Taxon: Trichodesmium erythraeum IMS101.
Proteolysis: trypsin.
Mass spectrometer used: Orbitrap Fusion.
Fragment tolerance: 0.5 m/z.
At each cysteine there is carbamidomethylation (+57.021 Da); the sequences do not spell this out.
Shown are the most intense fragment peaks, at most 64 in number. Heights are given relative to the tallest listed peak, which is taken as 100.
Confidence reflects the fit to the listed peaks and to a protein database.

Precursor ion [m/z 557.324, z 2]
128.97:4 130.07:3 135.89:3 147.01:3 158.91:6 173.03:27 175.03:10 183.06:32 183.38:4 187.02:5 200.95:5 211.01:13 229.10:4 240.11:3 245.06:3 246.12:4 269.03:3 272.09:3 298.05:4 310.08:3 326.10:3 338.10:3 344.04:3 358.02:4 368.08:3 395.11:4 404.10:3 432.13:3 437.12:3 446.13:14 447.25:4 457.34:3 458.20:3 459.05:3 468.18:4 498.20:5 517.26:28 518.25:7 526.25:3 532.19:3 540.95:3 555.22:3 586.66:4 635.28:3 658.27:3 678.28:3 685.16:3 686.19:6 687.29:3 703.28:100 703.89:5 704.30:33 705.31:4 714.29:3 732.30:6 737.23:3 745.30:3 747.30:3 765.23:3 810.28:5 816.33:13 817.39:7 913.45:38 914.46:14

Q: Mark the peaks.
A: 158.91: Imm-W, 173.03: a2+, 175.03: y1+, 183.06: b2-H2O+, 200.95: b2+, 229.10: y2-NH3+, 246.12: y2+, 298.05: b3+, 446.13: y4+, 447.25: y4+ isotope, 517.26: y5+, 518.25: y5+ isotope, 703.28: y6+, 737.23: b7-H2O+, 816.33: y7+, 817.39: y7+ isotope, 913.45: y8+, 914.46: y8+ isotope

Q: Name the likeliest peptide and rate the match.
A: SLPIWASLAR, probability 99%